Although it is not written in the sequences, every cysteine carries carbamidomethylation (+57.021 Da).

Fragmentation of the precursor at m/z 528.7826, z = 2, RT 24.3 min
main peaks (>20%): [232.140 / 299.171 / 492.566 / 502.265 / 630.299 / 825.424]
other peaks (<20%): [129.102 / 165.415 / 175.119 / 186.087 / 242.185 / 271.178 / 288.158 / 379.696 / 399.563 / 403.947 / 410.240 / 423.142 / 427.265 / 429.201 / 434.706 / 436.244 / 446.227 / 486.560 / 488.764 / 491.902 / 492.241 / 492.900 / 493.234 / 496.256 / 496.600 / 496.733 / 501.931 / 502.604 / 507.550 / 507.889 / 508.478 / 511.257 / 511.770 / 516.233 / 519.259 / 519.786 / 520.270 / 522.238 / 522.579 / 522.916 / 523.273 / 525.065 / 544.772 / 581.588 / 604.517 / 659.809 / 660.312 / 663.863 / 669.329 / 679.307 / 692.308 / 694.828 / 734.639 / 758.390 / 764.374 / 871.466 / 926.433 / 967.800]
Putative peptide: ANLKPWDGR [fairly confident]
Chemical formula: C47H73N15O13
Matched intensity: 51%
Bonds covered: 5 of 8
Measured neutral mass: 1055.551 Da
Order not shown by the fragments: A1-N2, P5-D7
Fragment assignments: 175.12 [y1] | 232.14 [y2] | 630.30 [y5] | 758.39 [y6] | 379.70 [y6²⁺] | 871.47 [y7] | 436.24 [y7²⁺] | 186.09 [b2] | 299.17 [b3] | 427.27 [b4] | 825.42 [b7] | 410.24 [b4-NH3] | 271.18 [a3] | 520.27 [precursor-NH3²⁺] | 242.19 [internal LK]

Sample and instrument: Recorded for this sample: run type: standard. Which fragmentation method? HCD. These are synthetic peptides, not a digest.